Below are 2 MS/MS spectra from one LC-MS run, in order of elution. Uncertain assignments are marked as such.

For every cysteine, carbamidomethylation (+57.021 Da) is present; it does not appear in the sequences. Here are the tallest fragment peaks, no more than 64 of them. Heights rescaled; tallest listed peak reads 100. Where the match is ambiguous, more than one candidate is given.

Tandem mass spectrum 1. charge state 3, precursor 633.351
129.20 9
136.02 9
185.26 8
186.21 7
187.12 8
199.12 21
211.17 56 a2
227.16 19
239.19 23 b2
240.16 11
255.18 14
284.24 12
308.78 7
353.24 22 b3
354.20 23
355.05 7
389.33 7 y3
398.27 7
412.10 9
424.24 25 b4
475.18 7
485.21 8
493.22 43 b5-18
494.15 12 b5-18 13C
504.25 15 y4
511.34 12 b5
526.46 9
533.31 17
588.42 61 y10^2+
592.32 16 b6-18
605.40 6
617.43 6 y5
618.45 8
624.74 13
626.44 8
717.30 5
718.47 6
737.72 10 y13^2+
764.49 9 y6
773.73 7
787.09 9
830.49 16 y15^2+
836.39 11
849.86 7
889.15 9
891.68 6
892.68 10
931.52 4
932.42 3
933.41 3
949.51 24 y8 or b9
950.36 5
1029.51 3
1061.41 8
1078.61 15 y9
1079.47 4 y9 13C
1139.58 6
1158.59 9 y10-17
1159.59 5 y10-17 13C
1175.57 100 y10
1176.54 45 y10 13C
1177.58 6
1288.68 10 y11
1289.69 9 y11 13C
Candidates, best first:
  (+26.02)-VLNASVIPEGQFIDNKK, fairly confident
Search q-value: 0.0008
Observed mass: 1897.031 Da

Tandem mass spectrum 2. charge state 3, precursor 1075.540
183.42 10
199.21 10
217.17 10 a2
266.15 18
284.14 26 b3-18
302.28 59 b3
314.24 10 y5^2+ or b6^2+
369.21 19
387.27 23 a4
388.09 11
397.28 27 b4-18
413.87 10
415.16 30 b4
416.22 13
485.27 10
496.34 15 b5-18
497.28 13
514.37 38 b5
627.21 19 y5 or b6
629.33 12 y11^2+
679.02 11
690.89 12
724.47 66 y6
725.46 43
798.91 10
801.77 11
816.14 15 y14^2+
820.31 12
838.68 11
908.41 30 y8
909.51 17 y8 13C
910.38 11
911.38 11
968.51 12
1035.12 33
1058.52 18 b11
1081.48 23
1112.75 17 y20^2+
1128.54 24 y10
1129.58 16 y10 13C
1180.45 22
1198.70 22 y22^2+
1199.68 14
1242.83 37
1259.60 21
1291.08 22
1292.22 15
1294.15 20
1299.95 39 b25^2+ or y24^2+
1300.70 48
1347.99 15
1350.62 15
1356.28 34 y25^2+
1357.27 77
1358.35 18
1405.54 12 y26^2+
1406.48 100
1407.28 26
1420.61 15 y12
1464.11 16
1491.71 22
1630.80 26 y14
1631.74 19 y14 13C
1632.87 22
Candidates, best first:
  (+42.01)-TTGIVLDSGDGVSHNVPIYEGYALPHAIMR, leaning
Observed mass: 3223.598 Da

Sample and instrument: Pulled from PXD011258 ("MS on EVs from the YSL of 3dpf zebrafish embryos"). The specimen is from Danio rerio. The study characterises extracellular vesicles (exosomes) in zebrafish using CD63-pHluorin as a marker. EVs from cultured zebrafish fibroblasts were profiled first. Then EVs from dissociated 3 dpf embryos expressing CD63-pHluorin in the yolk syncytial layer were enriched by GFP-trap and compared with a background pull-down from non-expressing control embryos. Recorded for this sample: material: extracellular vesicles. Digestion was done with trypsin. Mass spectrometer: LTQ Orbitrap. Fragmentation method: HCD. Fragment m/z values are accurate only to about 0.5.